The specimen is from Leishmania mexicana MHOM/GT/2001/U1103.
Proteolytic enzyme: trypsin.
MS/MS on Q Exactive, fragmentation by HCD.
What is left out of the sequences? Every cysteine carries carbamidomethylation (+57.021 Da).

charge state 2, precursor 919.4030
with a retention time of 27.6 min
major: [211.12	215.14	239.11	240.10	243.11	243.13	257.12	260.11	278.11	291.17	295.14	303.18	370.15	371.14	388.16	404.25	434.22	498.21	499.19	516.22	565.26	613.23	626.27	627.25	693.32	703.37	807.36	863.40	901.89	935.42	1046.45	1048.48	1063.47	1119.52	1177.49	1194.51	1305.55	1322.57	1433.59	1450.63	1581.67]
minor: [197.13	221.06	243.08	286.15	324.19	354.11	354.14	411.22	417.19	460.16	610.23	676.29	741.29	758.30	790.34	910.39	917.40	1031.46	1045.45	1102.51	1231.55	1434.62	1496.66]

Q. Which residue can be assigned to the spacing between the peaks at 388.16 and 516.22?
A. The residue matching the gap of 128.06 is glutamine (Q), residue mass 128.06.

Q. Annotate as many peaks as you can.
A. 303.18 is y2 | 434.22 is y3 | 565.26 is y4 | 693.32 is y5 | 807.36 is y6 | 935.42 is y7 | 1063.47 is y8 | 1194.51 is y9 | 1322.57 is y10 | 1450.63 is y11 | 1581.67 is y12 | 257.12 is b2 | 388.16 is b3 | 516.22 is b4 | 286.15 is y2-NH3 | 417.19 is y3-NH3 | 676.29 is y5-NH3 | 790.34 is y6-NH3 | 1046.45 is y8-NH3 | 1177.49 is y9-NH3 | 1305.55 is y10-NH3 | 1433.59 is y11-NH3 | 239.11 is b2-H2O | 240.10 is b2-NH3 | 370.15 is b3-H2O | 371.14 is b3-NH3 | 498.21 is b4-H2O | 499.19 is b4-NH3 | 626.27 is b5-H2O | 627.25 is b5-NH3 | 758.30 is b6-NH3 | 910.39 is precursor-H2O 2+ | 243.11 is int QN | 260.11 is int QM

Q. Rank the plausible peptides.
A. QQMQQMQQNQMMQR (99%)
Apparently also in the isolation window: EIVSCQAGQCGNQIGSK, 2+, precursor 918.42. Ions: 243.13 is b2 | 291.17 is y3 | 404.25 is y4 | 703.37 is y7 | 863.40 is y8 | 1048.48 is y10 | 1119.52 is y11